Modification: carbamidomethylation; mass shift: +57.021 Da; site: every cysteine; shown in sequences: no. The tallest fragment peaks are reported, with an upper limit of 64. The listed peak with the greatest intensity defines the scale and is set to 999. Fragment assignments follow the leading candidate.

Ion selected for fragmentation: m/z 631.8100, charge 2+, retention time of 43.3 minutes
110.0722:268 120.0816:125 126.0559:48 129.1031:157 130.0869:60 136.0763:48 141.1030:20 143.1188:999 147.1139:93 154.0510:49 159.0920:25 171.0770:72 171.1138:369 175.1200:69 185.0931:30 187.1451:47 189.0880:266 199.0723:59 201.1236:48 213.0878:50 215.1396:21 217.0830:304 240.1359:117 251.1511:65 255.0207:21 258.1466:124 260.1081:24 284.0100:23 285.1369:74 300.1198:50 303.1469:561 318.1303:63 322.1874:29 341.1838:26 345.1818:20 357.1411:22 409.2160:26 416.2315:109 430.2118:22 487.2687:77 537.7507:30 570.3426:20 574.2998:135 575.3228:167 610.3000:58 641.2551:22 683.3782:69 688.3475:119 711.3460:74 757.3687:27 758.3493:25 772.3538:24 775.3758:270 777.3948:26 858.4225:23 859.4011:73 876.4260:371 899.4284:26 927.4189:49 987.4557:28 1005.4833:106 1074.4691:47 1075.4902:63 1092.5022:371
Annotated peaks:
303.1469 → y2
416.2315 → y3
487.2687 → y4
574.2998 → y5
688.3475 → y6
775.3758 → y7
876.4260 → y8
1092.5022 → y10
171.1138 → b2
258.1466 → b3
285.1369 → y2-H2O
757.3687 → y7-H2O
758.3493 → y7-NH3
858.4225 → y8-H2O
859.4011 → y8-NH3
987.4557 → y9-H2O
537.7507 → y10-H2O²⁺
240.1359 → b3-H2O
143.1188 → a2
171.0770 → int(TS-H2O)
189.0880 → int(TS)
199.0723 → int(SE-H2O)
201.1236 → int(IS)
217.0830 → int(SE)
251.1511 → int(LH)
300.1198 → int(SET-H2O)
318.1303 → int(SET)
322.1874 → int(ALH)
110.0722 → H immonium
120.0816 → F immonium
Possible identities:
1. GISETSNSALHF, probability 99%
Protein match: Cell division cycle protein 20 homolog B (CDC20B, Q86Y33) | Location: 131-142 | Order taken from the database: G1-I2, H11-F12

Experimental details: The specimen is from Homo sapiens. Acquired with HCD fragmentation.